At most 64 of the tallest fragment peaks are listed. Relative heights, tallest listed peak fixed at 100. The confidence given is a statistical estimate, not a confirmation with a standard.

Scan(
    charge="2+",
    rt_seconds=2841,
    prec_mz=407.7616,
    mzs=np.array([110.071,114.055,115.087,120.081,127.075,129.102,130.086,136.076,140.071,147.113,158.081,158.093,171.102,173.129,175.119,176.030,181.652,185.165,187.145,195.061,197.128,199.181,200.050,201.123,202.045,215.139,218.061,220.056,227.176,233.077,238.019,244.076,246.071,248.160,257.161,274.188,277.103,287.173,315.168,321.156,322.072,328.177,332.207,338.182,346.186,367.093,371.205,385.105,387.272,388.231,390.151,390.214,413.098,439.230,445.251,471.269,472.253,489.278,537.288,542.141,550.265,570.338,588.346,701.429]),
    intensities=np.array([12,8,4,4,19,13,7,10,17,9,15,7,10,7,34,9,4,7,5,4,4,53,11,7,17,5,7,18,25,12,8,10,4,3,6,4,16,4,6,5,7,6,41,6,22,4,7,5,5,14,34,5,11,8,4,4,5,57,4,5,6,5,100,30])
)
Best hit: ILVTGGVR
Probability correct: 0.99
Lower-ranked matches: n/a
Matched intensity: 45%
Bonds covered: 6 of 7
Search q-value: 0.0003
Protein match: Adenosylcobinamide kinase (cobU, O53676)
Residues: 3-10
Organism: Mycobacterium tuberculosis
Observed mass: 813.509 Da
Order not fixed by the main ion series: none
Ion assignments: [(158.093, "y1-NH3"), (173.129, "VT-CO internal"), (175.119, "y1"), (199.181, "a2"), (201.123, "VT internal"), (227.176, "b2"), (257.161, "y2-NH3"), (274.188, "y2"), (315.168, "VTGG internal"), (371.205, "y4-NH3"), (388.231, "y4"), (471.269, "y5-H2O"), (472.253, "y5-NH3"), (489.278, "y5"), (570.338, "y6-H2O"), (588.346, "y6"), (701.429, "y7")]

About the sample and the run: The sample originates from Mycobacterium tuberculosis H37Rv. For digestion, trypsin was used. Data acquired on Orbitrap Eclipse.